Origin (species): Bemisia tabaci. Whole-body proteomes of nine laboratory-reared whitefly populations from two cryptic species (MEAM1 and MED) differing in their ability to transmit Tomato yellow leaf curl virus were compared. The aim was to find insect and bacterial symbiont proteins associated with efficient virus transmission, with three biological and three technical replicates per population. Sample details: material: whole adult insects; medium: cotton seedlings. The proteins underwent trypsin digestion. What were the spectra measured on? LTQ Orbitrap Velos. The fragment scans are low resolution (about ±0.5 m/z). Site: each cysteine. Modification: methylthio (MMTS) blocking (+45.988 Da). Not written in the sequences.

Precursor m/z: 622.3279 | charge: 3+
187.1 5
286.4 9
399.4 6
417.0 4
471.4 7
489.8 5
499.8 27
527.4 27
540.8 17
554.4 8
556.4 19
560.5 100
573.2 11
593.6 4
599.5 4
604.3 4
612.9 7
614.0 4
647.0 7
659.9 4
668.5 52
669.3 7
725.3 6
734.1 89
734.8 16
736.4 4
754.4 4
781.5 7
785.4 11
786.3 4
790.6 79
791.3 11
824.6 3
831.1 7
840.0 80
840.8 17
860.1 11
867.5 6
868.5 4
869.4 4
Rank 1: SVVLMSHLGRPDGSPNAK
Confidence in the match: near certain
PTMs: none | Calculated monoisotopic mass: 1863.9625 Da | Precursor error: -0.3 ppm | Species: Bemisia tabaci
Ions assigned: 560.5 = y16 3+, 734.1 = y14 2+, 840.0 = y16 2+, 790.6 = y15 2+, 668.5 = y13 2+, 527.4 = y15 3+, 499.8 = y10 2+, 556.4 = y11 2+, 540.8 = b10 2+, 860.1 = b17 2+, 785.4 = y8, 573.2 = y6, 286.4 = b3, 554.4 = y16-H2O 3+, 647.0 = b12 2+, 471.4 = y9 2+, 867.5 = b8, 399.4 = b4, 187.1 = b2, 599.5 = b6-H2O, 868.5 = b8 isotope, 736.4 = b7-H2O, 754.4 = b7, 786.3 = y8 isotope, 824.6 = b16 2+